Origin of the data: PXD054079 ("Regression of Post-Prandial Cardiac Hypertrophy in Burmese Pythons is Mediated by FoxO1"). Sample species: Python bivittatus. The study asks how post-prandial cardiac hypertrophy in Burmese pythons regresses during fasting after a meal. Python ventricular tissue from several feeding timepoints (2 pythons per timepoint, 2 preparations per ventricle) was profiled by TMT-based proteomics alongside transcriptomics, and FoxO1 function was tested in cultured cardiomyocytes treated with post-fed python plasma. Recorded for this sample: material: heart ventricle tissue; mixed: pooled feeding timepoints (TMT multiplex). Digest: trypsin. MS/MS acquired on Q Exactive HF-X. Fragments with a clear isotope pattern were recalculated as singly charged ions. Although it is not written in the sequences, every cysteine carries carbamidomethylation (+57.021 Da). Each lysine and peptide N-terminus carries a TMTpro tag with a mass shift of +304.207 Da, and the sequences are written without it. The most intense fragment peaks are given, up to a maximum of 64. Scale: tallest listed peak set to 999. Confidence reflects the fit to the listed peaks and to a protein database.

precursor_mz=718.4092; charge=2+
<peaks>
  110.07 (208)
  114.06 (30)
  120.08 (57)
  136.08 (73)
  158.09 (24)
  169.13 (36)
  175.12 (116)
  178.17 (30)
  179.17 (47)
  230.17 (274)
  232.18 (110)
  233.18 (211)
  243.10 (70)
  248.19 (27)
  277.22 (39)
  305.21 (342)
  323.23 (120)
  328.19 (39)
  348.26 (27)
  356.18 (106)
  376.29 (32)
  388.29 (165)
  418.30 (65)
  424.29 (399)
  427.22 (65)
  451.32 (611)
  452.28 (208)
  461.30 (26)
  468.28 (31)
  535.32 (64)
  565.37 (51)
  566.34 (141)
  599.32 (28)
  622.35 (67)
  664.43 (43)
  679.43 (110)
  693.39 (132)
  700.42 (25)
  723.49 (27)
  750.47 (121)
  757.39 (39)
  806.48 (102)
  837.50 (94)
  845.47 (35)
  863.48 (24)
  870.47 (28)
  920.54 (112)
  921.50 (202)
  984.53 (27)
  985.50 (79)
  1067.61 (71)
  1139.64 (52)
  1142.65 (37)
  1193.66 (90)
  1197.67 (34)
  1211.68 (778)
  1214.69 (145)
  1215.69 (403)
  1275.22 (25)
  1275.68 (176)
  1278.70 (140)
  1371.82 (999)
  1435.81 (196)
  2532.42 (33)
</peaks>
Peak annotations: {"451.32": "y1", "566.34": "y2", "679.43": "y3", "750.47": "y4", "837.50": "y5", "984.53": "y6", "452.28": "b1", "599.32": "b2", "757.39": "b4", "870.47": "b5", "985.50": "b6", "920.54": "y6-CH4SO", "535.32": "b2-CH4SO", "622.35": "b3-CH4SO", "693.39": "b4-CH4SO", "806.48": "b5-CH4SO", "921.50": "b6-CH4SO", "424.29": "a1", "1435.81": "precursor", "120.08": "imm F", "305.21": "intact tag"}
Best match: FM(ox)SALDK
Certainty: 0.99
Not ruled out: none found
PTMs: oxidation on M2
Calculated mass: 1434.8038 Da
Share of listed intensity explained: 38%
Bond coverage: 6 of 6
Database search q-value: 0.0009
Taxon: Python bivittatus
Residues the ladder does not order: none